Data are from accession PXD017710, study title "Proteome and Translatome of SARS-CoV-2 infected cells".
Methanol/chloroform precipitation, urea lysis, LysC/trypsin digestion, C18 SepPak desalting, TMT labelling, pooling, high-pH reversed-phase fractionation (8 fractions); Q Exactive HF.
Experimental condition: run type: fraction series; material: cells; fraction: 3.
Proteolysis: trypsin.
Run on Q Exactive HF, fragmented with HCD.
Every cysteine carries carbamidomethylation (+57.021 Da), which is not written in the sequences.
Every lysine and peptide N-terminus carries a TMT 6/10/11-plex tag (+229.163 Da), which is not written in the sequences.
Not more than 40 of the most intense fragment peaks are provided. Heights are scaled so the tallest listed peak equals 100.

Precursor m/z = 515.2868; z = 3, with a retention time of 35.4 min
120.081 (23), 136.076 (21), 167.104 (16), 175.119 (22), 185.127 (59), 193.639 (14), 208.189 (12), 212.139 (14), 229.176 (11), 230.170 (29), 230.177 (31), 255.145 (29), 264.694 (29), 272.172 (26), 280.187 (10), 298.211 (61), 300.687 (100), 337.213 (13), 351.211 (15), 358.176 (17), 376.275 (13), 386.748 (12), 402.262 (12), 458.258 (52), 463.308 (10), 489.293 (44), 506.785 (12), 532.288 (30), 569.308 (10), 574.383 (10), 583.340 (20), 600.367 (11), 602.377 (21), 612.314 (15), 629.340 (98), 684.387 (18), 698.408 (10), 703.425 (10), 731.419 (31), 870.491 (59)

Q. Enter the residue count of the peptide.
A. It contains 11 residues.

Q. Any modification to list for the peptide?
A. No modification to report.

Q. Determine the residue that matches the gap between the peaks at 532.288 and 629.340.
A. Difference 97.052, in line with proline (P) (residue mass 97.053).

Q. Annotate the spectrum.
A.
175.119: y1 +R
272.172: y2 +P
532.288: y4 +PY
629.340: y5 +P
193.639: b1²⁺ +R
600.367: b3 +VD
300.687: b3²⁺
351.211: b4²⁺ +T
458.258: b6²⁺ +VD
506.785: b7²⁺ +P
255.145: y2-NH3
612.314: y5-NH3
583.340: b3-NH3
684.387: b4-NH3
358.176: int PPY
136.076: imm Y
230.170: tag ion

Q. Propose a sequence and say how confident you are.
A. {"RVDTVDPPYPR": "99%"}

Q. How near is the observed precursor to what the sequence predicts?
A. A theoretical m/z of 515.2859 puts the error at +1.8 ppm.

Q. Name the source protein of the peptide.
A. Vitronectin (VTN, P04004), residues 453 to 463.

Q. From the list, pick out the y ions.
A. y1, y2, y4 and y5.